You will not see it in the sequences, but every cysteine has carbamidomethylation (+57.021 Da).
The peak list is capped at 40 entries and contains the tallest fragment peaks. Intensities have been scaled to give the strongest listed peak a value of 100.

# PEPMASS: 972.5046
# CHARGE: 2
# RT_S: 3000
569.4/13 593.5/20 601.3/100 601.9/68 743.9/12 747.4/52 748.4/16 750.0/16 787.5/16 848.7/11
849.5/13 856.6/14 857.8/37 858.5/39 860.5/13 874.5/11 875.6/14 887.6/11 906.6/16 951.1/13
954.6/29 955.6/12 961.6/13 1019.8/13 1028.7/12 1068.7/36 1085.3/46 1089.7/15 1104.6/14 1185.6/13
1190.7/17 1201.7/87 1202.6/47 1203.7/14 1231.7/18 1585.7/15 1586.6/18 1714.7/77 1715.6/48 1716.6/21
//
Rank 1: LVADVVEEGASSGASAAAALR - highly likely
PTMs: none; Formula: C81H138N24O31; Calculated monoisotopic mass: 1942.9960 Da; Cleavages seen: 5 of 20; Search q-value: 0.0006; Protein: Pyruvate kinase (CHLRE_03g144847v5, A0A2K3DV78); Protein positions: 1889-1909
Labelled peaks:
569.4 → a6+
787.5 → y9+
856.6 → y10-H2O+
874.5 → y10+
961.6 → y11+
1089.7 → y13+
1585.7 → b18+
1586.6 → b18+ 13C

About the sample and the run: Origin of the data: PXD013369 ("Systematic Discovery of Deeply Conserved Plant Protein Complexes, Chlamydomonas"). Sample origin: Chlamydomonas reinhardtii. Recorded for this sample: run type: fraction series; material: whole cells; fraction: 50. Cleavage enzyme: trypsin. MS/MS fragmentation: CID. Low-resolution MS/MS; allow 0.5 m/z on fragment masses.